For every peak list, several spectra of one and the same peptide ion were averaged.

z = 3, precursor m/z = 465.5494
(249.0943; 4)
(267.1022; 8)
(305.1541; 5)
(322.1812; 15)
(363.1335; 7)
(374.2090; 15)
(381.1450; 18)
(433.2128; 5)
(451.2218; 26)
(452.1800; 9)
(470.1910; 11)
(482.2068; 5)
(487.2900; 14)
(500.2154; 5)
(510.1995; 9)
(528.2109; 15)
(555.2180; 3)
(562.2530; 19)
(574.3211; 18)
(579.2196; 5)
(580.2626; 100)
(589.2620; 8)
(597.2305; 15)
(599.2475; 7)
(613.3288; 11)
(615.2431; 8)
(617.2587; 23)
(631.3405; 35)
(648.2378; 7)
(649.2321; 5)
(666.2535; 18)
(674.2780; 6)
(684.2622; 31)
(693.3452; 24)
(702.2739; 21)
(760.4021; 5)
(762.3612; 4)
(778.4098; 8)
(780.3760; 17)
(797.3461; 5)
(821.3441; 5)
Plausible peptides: {"EHNFSSIEEFR": "very high, 99%"}
Mods: none | Formula: C61H87N17O21 | Theoretical neutral mass: 1393.6262 Da | Matched intensity: 63% | Residues the ladder does not order: E1-H2, F10-R11
Peak assignments:
- b2-H2O, 249.0943
- b2, 267.1022
- y2-NH3, 305.1541
- y2, 322.1812
- b3-H2O, 363.1335
- b3, 381.1450
- y3-H2O, 433.2128
- y3, 451.2218
- a4, 500.2154
- b4-H2O, 510.1995
- b4, 528.2109
- y4-H2O, 562.2530
- y4, 580.2626
- b5-H2O, 597.2305
- b5, 615.2431
- a6, 674.2780
- b6-H2O, 684.2622
- y5, 693.3452
- b6, 702.2739
- y6-H2O, 762.3612
- y6, 780.3760
- b7-H2O, 797.3461

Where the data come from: Sample organism: Zea mays. MS2 fragmentation method: CID.